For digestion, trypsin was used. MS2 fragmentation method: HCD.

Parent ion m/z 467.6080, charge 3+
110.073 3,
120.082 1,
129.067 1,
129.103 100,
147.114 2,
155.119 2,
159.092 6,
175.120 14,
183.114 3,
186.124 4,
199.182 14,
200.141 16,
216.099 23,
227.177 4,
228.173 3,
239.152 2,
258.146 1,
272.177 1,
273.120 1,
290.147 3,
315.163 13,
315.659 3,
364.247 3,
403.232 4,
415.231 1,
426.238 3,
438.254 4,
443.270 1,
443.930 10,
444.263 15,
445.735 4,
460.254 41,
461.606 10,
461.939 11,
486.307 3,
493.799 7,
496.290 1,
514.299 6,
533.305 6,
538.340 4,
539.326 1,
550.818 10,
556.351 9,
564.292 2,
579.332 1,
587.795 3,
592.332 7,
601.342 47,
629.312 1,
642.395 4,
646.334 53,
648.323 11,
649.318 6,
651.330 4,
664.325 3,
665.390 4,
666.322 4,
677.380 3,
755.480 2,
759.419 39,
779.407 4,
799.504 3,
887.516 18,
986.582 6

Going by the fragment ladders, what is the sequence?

Precursor: m/z 467.6080; charge: 3+; neutral mass: 1399.802 Da.

y ladder, read from the C-terminal end, beginning with water plus a proton (19.018):
y1 175.120: +156.102 = R
y2 290.147: +115.027 = D
y3 403.232: +113.085 = L/I
y4 460.254: +57.022 = G
y5 646.334: +186.080 = W
y6 759.419: +113.085 = L/I
y7 887.516: +128.097 = K
y8 986.582: +99.066 = V
Step from the final y ion to the whole peptide (MH+): 414.23 = residues left unassigned

b series read N-terminus first; origin at a proton (1.007):
b2 200.141: +199.134 = tentatively A + K, order unknown
b4 415.231: +215.090 = tentatively N + T, or Q + S, order unknown
b5 514.299: +99.068 = V
b6 642.395: +128.096 = K
b7 755.480: +113.085 = L/I

Partial sequence: <gap 199.134><gap 215.090>VKLWGLDR. L is written for L/I.

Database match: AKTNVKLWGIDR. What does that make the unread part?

- AK: calculated 199.132, observed 199.134
- TN: calculated 215.091, observed 215.090
Its calculated mass is 1399.794 Da, and the precursor gives 1399.802.

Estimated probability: 99%
Matched peaks:
- imm(W), 159.09
- y1, 175.12
- b2-NH3, 183.11
- b2, 200.14
- internal TN, 216.10
- internal VK, 228.17
- y2-NH3, 273.12
- y2, 290.15
- y3, 403.23
- b4, 415.23
- y11³⁺, 443.93
- y7²⁺, 444.26
- y4, 460.25
- prec-H2O³⁺, 461.61
- prec-H2O³⁺+i, 461.94
- a5, 486.31
- y8²⁺, 493.80
- b5-H2O, 496.29
- b5, 514.30
- y9²⁺, 550.82
- y10-H2O²⁺, 592.33
- y10²⁺, 601.34
- y5-NH3, 629.31
- b6, 642.40
- y5, 646.33
- y11²⁺, 665.39
- b7, 755.48
- y6, 759.42
- y7, 887.52
- y8, 986.58